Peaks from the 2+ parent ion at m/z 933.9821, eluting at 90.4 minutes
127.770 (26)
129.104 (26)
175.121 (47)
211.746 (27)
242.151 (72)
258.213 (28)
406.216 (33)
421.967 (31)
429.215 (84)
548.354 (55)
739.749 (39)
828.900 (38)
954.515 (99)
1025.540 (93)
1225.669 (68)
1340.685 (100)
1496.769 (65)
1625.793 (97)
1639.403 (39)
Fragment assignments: 175.121 is y1 | 242.151 is b2 | 548.354 is y4 | 954.515 is y8 | 1025.540 is y9 | 1225.669 is y11 | 1340.685 is y12 | 1496.769 is y14 | 1625.793 is y15
Potential peptides:
- IQEGVDSLAGYADIFLR, 99%
Precursor mass error: -1.4 ppm; Bonds covered: 8 of 16; Neutral mass: 1865.950 Da

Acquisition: Recorded for this sample: organism: Blastocrithidia nonstop; strain: p57; material: cells; extract: tryptic peptides (FASP). The protease used was trypsin. Acquisition: HCD on LTQ Orbitrap Elite.